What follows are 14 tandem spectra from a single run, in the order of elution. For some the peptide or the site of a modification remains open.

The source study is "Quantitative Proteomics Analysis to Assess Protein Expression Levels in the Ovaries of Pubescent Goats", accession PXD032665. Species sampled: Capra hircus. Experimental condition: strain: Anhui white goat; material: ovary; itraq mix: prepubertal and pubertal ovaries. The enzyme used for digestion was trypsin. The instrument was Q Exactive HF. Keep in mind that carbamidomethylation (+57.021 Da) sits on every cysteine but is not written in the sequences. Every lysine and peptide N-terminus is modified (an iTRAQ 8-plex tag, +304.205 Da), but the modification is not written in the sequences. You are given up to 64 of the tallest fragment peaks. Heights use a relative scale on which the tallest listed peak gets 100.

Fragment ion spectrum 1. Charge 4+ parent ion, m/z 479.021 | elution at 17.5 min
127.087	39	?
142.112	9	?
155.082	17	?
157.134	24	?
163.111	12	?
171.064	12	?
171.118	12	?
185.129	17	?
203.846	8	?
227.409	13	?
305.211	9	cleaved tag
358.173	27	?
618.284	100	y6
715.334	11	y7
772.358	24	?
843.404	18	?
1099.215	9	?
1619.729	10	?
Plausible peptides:
1. HKNLPPTNSEPA (prob. 35%)
Neutral mass: 1912.055 Da

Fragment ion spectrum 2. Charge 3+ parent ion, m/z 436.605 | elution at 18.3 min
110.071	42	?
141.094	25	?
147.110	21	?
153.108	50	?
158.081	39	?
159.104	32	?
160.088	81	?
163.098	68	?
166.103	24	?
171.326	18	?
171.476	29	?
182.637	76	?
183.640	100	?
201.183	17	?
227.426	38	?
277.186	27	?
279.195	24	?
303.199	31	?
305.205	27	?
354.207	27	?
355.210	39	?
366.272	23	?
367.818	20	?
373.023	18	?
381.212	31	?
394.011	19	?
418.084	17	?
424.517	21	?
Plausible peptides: no peptide assigned
Neutral mass: 1306.793 Da

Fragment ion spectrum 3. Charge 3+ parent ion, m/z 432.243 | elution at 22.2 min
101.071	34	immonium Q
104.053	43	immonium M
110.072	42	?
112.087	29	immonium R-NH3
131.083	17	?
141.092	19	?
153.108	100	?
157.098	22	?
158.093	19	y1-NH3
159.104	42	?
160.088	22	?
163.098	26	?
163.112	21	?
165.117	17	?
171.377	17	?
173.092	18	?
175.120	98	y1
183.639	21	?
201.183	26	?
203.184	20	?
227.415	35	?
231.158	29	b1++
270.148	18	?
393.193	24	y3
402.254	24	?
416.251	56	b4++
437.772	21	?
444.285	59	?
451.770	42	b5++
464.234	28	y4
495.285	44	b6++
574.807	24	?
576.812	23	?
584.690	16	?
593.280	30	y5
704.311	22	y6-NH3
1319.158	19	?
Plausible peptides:
1. RLQEASMR (prob. 95%)
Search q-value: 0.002; Source protein: Rab GTPase-activating protein 1-like (RABGAP1L, A0A452G4L1); Protein's organism: Capra hircus; Neutral mass: 1293.707 Da; Order not shown by the fragments: L2-Q3

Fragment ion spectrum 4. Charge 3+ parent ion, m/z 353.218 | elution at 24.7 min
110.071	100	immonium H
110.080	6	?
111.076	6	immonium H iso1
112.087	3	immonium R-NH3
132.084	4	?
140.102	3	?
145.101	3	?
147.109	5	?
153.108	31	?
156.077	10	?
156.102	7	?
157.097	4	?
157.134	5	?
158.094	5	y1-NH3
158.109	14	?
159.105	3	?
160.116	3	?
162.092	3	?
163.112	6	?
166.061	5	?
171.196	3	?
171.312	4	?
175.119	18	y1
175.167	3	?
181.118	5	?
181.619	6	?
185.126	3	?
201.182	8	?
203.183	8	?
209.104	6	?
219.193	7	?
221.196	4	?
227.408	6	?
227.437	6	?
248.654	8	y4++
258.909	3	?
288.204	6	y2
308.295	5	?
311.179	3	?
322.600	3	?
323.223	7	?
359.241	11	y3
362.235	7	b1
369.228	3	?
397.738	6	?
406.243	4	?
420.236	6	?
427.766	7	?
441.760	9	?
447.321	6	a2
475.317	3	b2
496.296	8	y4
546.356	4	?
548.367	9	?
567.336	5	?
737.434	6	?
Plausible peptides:
1. GLSHALR (prob. 85%)
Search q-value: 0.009; Neutral mass: 1056.632 Da; Order not shown by the fragments: none

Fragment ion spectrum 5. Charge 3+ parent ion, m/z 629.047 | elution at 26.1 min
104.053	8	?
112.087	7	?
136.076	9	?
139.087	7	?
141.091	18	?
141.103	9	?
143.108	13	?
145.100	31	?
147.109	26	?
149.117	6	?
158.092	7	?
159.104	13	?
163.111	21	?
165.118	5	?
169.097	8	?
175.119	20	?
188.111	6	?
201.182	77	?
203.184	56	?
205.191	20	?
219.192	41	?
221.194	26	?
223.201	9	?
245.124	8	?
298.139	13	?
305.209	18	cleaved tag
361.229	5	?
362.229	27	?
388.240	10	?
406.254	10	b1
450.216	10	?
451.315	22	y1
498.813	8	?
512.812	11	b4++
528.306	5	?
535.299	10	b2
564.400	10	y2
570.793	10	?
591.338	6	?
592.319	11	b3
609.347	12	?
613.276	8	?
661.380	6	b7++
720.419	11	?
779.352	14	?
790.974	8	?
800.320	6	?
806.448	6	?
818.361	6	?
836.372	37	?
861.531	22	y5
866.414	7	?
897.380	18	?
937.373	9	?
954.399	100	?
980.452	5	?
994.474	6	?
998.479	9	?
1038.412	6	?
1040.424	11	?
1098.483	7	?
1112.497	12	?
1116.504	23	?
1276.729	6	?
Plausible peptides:
1. TEGKPAEIK (prob. 70%)
Neutral mass: 1884.119 Da

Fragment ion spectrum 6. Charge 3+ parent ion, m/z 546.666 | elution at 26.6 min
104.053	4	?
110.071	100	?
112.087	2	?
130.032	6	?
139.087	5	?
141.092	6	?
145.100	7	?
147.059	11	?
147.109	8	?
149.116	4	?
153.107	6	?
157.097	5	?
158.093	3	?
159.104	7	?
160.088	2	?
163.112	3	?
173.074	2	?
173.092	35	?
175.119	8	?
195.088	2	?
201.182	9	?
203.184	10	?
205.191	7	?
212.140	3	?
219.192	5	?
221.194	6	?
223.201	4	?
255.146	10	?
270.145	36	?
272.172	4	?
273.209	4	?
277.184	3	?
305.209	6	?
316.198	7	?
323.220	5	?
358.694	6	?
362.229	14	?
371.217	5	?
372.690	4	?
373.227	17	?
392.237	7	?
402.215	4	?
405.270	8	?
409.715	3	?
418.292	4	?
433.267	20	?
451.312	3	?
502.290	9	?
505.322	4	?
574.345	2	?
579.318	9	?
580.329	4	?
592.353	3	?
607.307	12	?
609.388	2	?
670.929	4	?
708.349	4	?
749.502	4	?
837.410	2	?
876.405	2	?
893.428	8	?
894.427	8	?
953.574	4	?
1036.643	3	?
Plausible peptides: not identified
Neutral mass: 1636.976 Da

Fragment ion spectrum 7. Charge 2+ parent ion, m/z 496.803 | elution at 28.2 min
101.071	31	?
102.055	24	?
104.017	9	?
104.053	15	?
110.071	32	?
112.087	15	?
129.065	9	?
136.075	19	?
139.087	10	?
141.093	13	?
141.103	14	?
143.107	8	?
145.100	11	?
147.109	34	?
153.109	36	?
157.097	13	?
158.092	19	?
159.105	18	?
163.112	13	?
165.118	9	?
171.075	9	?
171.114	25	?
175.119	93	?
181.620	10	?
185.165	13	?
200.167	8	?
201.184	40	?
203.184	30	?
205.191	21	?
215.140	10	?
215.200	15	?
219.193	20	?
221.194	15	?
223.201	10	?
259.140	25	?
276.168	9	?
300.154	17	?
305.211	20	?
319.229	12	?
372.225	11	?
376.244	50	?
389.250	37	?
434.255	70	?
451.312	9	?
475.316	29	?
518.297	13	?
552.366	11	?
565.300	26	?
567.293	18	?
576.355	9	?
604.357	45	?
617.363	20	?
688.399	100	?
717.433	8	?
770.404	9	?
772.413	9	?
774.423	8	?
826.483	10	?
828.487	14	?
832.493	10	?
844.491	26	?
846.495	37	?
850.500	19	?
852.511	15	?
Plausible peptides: not identified
Neutral mass: 991.591 Da

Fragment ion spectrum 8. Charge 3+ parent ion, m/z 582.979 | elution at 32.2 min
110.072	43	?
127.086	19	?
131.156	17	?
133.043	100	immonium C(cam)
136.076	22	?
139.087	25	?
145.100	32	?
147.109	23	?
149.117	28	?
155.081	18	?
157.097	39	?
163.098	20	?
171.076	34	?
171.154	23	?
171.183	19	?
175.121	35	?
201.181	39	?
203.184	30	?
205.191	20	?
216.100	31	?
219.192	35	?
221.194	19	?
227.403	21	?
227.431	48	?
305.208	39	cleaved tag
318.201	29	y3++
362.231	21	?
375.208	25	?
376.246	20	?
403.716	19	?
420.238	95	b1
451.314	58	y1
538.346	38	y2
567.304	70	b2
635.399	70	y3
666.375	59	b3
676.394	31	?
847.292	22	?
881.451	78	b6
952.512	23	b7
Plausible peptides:
1. DFVTGGACPSK (prob. 98%)
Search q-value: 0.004; Source protein: NADP-retinol dehydrogenase (RDH13, A0A452F855); Protein's organism: Capra hircus; Neutral mass: 1745.915 Da; Order not shown by the fragments: T4-G6

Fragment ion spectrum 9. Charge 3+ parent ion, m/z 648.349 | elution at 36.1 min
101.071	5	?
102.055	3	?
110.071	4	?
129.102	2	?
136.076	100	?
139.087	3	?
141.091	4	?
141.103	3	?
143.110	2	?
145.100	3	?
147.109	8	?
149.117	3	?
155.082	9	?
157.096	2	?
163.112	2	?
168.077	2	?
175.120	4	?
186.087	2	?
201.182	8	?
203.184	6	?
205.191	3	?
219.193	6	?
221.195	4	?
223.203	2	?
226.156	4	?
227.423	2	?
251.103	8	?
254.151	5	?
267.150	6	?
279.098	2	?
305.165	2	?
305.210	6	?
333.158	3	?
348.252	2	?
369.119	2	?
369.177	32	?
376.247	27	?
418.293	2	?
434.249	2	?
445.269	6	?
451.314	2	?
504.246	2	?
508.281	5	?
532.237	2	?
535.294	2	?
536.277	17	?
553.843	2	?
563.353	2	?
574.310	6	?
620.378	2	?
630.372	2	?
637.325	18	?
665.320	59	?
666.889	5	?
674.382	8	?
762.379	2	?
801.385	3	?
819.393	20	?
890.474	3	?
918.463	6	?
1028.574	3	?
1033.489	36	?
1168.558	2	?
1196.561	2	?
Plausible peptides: no confident match
Neutral mass: 1942.025 Da

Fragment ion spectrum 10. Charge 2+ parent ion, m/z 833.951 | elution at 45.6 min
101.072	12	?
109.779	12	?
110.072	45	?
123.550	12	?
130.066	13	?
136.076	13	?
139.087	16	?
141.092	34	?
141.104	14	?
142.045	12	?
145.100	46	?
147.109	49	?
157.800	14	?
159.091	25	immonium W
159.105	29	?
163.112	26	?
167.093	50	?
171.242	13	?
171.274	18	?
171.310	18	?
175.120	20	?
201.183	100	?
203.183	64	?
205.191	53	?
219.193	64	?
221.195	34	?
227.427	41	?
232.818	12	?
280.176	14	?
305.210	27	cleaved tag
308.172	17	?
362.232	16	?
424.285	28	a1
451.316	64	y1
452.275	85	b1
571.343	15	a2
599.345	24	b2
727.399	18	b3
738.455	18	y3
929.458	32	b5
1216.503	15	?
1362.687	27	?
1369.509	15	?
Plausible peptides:
1. FFQSDTWK (prob. 50%)
Neutral mass: 1665.887 Da

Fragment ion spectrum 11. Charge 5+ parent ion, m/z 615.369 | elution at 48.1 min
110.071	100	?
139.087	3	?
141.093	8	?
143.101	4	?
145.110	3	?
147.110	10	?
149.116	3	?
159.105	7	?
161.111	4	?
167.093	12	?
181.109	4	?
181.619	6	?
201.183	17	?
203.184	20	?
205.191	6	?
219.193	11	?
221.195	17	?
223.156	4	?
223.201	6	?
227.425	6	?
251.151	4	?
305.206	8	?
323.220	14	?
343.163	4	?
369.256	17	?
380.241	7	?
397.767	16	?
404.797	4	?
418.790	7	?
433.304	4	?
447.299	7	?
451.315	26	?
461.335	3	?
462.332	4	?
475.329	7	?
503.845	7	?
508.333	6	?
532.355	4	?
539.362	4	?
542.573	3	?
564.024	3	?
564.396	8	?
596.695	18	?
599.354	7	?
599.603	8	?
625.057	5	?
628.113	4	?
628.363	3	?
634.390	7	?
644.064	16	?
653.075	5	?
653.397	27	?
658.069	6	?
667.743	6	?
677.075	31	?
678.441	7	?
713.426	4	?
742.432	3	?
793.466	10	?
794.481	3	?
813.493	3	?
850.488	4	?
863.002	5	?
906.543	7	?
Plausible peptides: no reliable match
Neutral mass: 3071.809 Da

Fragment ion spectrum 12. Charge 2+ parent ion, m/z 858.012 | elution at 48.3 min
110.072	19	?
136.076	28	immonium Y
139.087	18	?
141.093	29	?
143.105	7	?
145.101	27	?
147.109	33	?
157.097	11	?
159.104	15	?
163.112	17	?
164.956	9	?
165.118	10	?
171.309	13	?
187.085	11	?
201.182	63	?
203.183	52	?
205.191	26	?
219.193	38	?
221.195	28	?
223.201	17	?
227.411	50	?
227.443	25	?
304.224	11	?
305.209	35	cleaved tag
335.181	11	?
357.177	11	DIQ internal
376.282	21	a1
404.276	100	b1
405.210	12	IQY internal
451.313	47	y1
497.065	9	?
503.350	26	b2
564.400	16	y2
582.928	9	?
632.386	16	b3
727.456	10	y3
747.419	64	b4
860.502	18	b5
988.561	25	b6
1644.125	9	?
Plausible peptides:
1. VVEDIQYLK (prob. 98%)
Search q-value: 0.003; Source protein: NADH dehydrogenase [ubiquinone] 1 alpha subcomplex subunit 10, mitochondrial (NDUFA10, A0A8C2R242); Protein's organism: Capra hircus; Neutral mass: 1714.009 Da; Order not shown by the fragments: none

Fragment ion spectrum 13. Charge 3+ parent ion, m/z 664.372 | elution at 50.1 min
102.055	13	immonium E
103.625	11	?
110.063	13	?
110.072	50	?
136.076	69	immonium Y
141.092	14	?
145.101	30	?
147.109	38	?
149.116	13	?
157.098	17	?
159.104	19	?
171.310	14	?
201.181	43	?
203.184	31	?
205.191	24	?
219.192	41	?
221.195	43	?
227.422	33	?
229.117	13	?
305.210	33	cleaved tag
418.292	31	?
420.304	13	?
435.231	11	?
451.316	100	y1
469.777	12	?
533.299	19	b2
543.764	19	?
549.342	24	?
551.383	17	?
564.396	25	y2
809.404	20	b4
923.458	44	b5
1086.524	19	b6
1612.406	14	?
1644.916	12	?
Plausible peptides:
1. NNFENYIEVIK (prob. 90%)
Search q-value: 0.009; Source protein: Polynucleotide 5'-hydroxyl-kinase NOL9 (NOL9, A0A8C2RW27); Protein's organism: Capra hircus; Neutral mass: 1990.094 Da; Order not shown by the fragments: N1-N2, F3-E4, I7-V9

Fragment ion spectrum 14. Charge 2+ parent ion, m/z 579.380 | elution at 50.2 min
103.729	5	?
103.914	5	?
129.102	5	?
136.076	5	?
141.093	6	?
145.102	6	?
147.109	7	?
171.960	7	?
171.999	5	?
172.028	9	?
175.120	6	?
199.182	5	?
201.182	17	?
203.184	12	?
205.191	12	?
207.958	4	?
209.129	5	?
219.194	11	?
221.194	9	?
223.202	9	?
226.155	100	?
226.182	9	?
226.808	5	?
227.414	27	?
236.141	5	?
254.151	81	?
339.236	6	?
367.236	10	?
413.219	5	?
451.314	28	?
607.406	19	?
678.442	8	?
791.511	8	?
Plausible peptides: unassigned
Neutral mass: 1156.745 Da